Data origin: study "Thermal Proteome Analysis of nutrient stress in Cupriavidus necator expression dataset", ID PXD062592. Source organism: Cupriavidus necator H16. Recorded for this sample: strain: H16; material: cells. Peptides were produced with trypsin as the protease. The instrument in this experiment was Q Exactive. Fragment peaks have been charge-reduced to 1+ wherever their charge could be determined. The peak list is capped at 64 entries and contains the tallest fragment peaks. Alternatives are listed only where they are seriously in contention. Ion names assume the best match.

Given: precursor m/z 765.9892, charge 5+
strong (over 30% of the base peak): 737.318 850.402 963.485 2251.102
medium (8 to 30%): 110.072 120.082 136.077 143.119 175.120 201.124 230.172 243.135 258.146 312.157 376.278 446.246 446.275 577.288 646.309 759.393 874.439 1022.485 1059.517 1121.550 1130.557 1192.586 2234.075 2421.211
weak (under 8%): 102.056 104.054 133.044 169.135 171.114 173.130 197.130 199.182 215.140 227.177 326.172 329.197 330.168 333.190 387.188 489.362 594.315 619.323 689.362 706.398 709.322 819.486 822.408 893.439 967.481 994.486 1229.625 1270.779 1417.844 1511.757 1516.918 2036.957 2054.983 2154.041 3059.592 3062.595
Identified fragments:
2251.102: y20
850.402: b5
963.485: b6
737.318: b4
2234.075: y20-NH3
143.119: internal LG-CO
230.172: whole tag
577.288: b3
312.157: internal LES-H2O
258.146: internal SLG
874.439: y8
1130.557: y11
175.120: y1
243.135: internal LE
201.124: internal SL
110.072: immonium H
2421.211: y22
446.275: y4
446.246: b2
1059.517: y10
1229.625: y12
333.190: y3
169.135: internal PV-CO
822.408: a5
173.130: internal SL-CO
133.044: immonium C(cam)
215.140: internal LE-CO
2154.041: y19
199.182: internal LI-CO
2054.983: y18
689.362: y6
197.130: internal PV
709.322: a4
104.054: immonium M
102.056: immonium E
330.168: internal LES
387.188: internal ESLG
227.177: internal LI
326.172: internal PVE
2036.957: y18-H2O
171.114: internal LG
Candidates:
- (+229.16)-SEMC(+57.02)LILESLGIPVEVHHH(+57.02)EVAGQGQNEIGTR: 0.25
- (+229.16)-SEMC(+57.02)LILESLGIPVEVHH(+57.02)HEVAGQGQNEIGTR: 0.25
- (+229.16)-SEMC(+57.02)LILESLGIPVEVH(+57.02)HHEVAGQGQNEIGTR: 0.20
Neutral mass: 3824.910 Da